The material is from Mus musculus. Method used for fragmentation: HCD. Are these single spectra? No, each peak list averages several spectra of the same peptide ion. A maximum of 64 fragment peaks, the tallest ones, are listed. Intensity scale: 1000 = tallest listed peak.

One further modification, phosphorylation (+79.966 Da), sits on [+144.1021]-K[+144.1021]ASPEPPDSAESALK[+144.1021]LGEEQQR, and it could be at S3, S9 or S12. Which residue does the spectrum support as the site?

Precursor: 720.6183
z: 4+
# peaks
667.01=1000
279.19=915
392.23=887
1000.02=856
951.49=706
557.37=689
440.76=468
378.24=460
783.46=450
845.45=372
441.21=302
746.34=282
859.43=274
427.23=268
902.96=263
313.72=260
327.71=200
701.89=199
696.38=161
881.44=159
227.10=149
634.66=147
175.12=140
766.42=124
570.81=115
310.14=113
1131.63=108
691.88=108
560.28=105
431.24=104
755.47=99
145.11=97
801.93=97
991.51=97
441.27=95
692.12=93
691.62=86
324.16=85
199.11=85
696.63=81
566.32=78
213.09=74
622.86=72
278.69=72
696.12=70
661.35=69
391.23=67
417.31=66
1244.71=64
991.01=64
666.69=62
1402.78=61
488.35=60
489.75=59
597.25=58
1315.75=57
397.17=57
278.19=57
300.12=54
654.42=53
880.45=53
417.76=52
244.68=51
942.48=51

A fit to y17+++ at 667.01, y16++ at 951.49 and y17++ at 1000.02 is obtained with S3 and not with S9. Agreement with y17+++ at 667.01, y16++ at 951.49 and y17++ at 1000.02 is found for S3 but not for S12. The modification lies on S3, hence [+144.1021]-K[+144.1021]AS[+79.9663]PEPPDSAESALK[+144.1021]LGEEQQR.

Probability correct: 99%
Labelled peaks: {"175.12": "y1+", "431.24": "y3+", "560.28": "y4+", "746.34": "y6+", "859.43": "y7+", "1131.63": "y8+", "566.32": "y8++", "1244.71": "y9+", "622.86": "y9++", "1315.75": "y10+", "1402.78": "y11+", "701.89": "y11++", "766.42": "y12++", "801.93": "y13++", "845.45": "y14++", "902.96": "y15++", "951.49": "y16++", "634.66": "y16+++", "1000.02": "y17++", "667.01": "y17+++", "417.31": "b1+", "488.35": "b2+", "244.68": "b2++", "881.44": "b5+", "489.75": "b6++", "942.48": "y16-H2O++", "991.01": "y17-H2O++", "991.51": "y17-NH3++", "557.37": "b3-H3PO4+", "279.19": "b3-H3PO4++", "654.42": "b4-H3PO4+", "327.71": "b4-H3PO4++", "783.46": "b5-H3PO4+", "392.23": "b5-H3PO4++", "440.76": "b6-H3PO4++", "696.12": "p-H3PO4++++", "199.11": "int. PE-CO", "213.09": "int. PD", "227.10": "int. PE", "300.12": "int. PDS", "310.14": "int. PPD", "324.16": "int. PEP", "397.17": "int. PPDS", "597.25": "int. PPDSAE", "145.11": "whole tag", "441.27": "b6-H3PO4++ isotope", "696.38": "p-H3PO4++++ isotope", "696.63": "p-H3PO4++++ 2nd isotope"}